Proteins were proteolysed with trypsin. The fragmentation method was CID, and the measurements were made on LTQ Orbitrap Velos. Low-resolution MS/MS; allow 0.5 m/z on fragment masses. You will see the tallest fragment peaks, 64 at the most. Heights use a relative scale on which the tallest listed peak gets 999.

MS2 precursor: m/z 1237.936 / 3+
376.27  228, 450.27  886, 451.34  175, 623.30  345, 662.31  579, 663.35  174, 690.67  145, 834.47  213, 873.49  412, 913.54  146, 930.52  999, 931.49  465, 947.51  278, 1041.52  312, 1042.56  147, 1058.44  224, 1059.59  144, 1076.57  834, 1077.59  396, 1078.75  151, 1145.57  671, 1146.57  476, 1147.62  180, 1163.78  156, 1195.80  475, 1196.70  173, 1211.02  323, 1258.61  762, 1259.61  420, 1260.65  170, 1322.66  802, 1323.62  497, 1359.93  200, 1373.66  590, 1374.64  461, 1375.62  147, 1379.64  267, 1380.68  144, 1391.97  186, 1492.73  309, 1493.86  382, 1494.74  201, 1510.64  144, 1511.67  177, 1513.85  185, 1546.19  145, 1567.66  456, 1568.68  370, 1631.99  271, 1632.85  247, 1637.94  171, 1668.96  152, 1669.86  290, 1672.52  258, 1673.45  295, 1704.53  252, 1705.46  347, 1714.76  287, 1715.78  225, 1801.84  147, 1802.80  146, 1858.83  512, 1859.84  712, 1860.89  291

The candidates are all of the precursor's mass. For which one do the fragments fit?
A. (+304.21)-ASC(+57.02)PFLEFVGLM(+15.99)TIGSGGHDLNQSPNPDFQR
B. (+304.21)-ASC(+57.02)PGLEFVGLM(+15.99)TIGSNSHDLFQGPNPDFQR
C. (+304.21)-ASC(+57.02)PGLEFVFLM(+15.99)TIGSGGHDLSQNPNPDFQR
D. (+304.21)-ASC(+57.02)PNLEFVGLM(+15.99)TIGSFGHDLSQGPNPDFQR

D. b and y ions matched: 11 for A, 14 for B, 11 for C and 26 for D.

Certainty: 90%
What each peak is: y8 930.52; y3 450.27; b7 1076.57; b9 1322.66; y11 1258.61; y17 iso1 1859.84; y10 1145.57; y12 1373.66; y5 662.31; y17 1858.83; b9 iso1 1323.62; y10 iso1 1146.57; y22++ 1195.80; y8 iso1 931.49; y12 iso1 1374.64; y14 1567.66; y11 iso1 1259.61; y7 873.49; b7 iso1 1077.59; y14 iso1 1568.68; b29++ 1705.46; b3 623.30; y9-NH3 1041.52; b11 1492.73; y15 1714.76; b6 947.51; b28++ 1631.99; b10 1379.64; b1 376.27; y15 iso1 1715.78; y9 1058.44; b5 834.47; b23++ 1391.97; y3 iso1 451.34; y5 iso1 663.35; y30++ 1668.96; y16 1801.84; y9-NH3 iso1 1042.56; y16 iso1 1802.80; y13 1510.64; y9 iso1 1059.59; b10 iso1 1380.68